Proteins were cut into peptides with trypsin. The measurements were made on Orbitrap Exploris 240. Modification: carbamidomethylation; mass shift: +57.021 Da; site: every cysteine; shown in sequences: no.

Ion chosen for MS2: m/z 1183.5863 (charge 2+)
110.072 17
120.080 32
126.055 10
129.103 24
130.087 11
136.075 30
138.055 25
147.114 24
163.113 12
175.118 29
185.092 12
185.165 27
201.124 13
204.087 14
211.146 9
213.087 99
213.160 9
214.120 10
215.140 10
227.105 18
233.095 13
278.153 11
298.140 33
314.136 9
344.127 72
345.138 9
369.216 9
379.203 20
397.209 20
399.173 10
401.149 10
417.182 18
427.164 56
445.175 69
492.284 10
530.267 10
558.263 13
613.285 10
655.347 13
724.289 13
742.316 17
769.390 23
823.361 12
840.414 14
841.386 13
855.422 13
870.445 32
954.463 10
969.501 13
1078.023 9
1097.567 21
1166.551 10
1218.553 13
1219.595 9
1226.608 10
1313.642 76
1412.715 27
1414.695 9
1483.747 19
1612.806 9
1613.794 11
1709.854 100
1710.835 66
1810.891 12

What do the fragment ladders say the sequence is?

Precursor at m/z 1183.5863 and 2+, hence neutral mass 2365.158 Da.

y series, reading in from the C-terminus, initial value water plus a proton (19.018):
y1 147.114: +128.096 = K
y2 278.153: +131.039 = M
y3 379.203: +101.050 = T
y4 492.284: +113.081 = L/I
y5 655.347: +163.063 = Y
y6 769.390: +114.043 = N
y7 870.445: +101.055 = T
y8 969.501: +99.056 = V
y9 1097.567: +128.066 = Q
y10 1226.608: +129.041 = E
y11 1313.642: +87.034 = S
y12 1412.715: +99.073 = V
y13 1483.747: +71.032 = A
y14 1612.806: +129.059 = E
y15 1709.854: +97.048 = P
y16 1810.891: +101.037 = T
Taking the last y ion from MH+ leaves 555.27 = a stretch that the mass alone does not identify

Beginning at a proton (1.007), read the b ions from the N-terminus:
b2 213.160: +212.153 = a gap that may be L/I + V (this step gives no order)
b? 954.463: +741.303 = a stretch that the mass alone does not identify

Across the two ladders, b 213.160 to the complement of y 1810.891: 343.12 = a stretch that the mass alone does not identify

That gives (212.153 Da)(343.12 Da)TPEAVSEQVTNYLTMK; these steps do not settle the rest. L stands for leucine or isoleucine, which have the same mass.

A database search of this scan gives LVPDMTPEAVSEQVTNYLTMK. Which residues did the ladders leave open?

- LV: calculated 212.152, observed 212.153
- PDM: calculated 343.120, observed 343.12
The whole peptide comes to 2365.155 Da, against 2365.158 measured.

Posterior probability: 99%
Annotated peaks:
y(1)-H2O	129.103
y(1)-NH3	130.087
imm(Y)	136.075
y(1)	147.114
a(2)	185.165
b(2)	213.160
y(2)	278.153
internal PEA	298.140
internal PDM	344.127
internal SEQ	345.138
y(3)	379.203
internal PEAV	397.209
internal PDMT	445.175
y(4)	492.284
internal PEAVSE	613.285
y(5)	655.347
y(6)	769.390
y(15)²⁺	855.422
y(7)	870.445
b(9)	954.463
y(8)	969.501
y(9)	1097.567
y(10)	1226.608
y(11)	1313.642
y(12)	1412.715
y(13)	1483.747
y(14)	1612.806
y(15)	1709.854
y(16)	1810.891